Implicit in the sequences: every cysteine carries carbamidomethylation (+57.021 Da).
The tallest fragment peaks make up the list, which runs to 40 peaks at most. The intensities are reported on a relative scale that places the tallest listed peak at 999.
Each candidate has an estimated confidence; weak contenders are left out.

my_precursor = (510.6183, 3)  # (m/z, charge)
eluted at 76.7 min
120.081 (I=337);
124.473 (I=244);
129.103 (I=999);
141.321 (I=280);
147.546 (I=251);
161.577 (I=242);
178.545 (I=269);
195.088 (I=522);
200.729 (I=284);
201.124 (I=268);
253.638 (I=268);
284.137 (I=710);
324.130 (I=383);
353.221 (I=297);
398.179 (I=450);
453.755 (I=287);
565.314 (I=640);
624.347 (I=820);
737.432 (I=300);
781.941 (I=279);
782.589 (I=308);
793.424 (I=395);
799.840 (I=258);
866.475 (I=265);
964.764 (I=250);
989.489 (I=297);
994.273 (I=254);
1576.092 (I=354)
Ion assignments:
y_3 +HGA 284.137
y_4 +N 398.179
y_6 +LL 624.347
y_7 +I 737.432
y_8 +E 866.475
b_2 +GH 195.088
b_3 +E 324.130
b_5 +KI 565.314
b_7 +VE 793.424
b_8++ +I 453.755
Peptide call: GHEKIVEILLNHGA
ID confidence: firm, 99%
Intensity explained: 45%; Backbone bonds with an ion: 8 of 13; Protein: Ankyrin repeat domain-containing protein 17 isoform X1 (LOC113496677, A0A7E5VUF2); Organism: Trichoplusia ni; Precursor neutral mass: 1528.833 Da; Cleavage: one end was not made by the enzyme; Residues the ladder does not order: G1-H2, K4-I5, H12-A14

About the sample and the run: Species of origin: Trichoplusia ni. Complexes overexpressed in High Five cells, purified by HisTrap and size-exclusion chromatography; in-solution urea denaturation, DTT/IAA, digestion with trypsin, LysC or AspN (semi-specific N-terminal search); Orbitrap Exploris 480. For digestion, Asp-N was used. Spectra were recorded on Orbitrap Exploris 480 using HCD fragmentation.